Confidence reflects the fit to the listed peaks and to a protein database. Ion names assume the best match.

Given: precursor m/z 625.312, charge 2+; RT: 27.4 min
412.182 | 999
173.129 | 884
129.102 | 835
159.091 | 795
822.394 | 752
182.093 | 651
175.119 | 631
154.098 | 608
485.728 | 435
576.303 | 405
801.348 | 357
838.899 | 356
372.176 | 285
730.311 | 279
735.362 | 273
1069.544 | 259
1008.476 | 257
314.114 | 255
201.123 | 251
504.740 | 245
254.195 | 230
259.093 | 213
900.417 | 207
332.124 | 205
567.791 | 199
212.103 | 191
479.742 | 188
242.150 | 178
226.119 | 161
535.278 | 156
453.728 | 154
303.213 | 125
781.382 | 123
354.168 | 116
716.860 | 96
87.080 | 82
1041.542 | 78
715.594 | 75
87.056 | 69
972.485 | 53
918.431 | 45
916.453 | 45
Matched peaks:
* 175.119 = y1 +R
* 303.213 = y2 +K
* 735.362 = y6
* 822.394 = y7 +S
* 1008.476 = y8 +W
* 504.740 = y8²⁺
* 242.150 = b3 +AGL
* 159.091 = immonium W
Candidates, best first:
1. AGLWSSSEEKR	almost certain, 99%
Backbone bonds with an ion: 5 of 10 | Protein match: Protein kinase C binding protein 1 (Zmynd8, Q80Y82) | Location: 1214-1224 | Species: Mus musculus

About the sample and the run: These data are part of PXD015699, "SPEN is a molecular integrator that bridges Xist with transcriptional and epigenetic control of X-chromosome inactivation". The sample under study is from Mus musculus. Sample conditions: material: nuclear extract; extract: GFP-trap immunoprecipitate. Proteolysis was carried out with trypsin. Instrument and fragmentation method: Q Exactive HF-X, HCD.